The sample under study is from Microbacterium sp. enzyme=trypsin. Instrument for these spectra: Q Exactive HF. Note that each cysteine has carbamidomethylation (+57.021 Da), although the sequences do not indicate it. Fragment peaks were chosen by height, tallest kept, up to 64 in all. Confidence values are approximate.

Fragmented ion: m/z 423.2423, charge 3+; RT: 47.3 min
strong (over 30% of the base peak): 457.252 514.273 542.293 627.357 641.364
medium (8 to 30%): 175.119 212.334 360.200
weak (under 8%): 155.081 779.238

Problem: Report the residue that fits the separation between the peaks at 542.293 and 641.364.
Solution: A residue mass of 99.068, that of valine (V), matches the observed gap of 99.071.

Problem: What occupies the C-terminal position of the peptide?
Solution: R, that is, arginine.

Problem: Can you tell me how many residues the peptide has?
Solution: 12 residues in total.

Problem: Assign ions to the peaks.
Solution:
- 175.119: y1+
- 360.200: y3+
- 457.252: y4+
- 514.273: y5+
- 627.357: y6+
- 542.293: b5+
- 641.364: b6+
- 155.081: int(GP)

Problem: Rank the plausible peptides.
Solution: KNDLAVLGPNAR
Confidence: 99%
Also possible: nothing close

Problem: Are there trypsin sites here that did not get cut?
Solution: Total missed: 1 (after K1).

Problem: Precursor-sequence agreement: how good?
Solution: Calculated m/z: 423.2421; error: +0.5 ppm.

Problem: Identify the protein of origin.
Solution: Sugar phosphate nucleotidyltransferase (NMQ05_06225, A0ACD4B9V6, Microbacterium maritypicum), residues 298 to 309 (other genes whose proteins hold it: 1).

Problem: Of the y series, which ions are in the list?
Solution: y1, y3, y4, y5 and y6.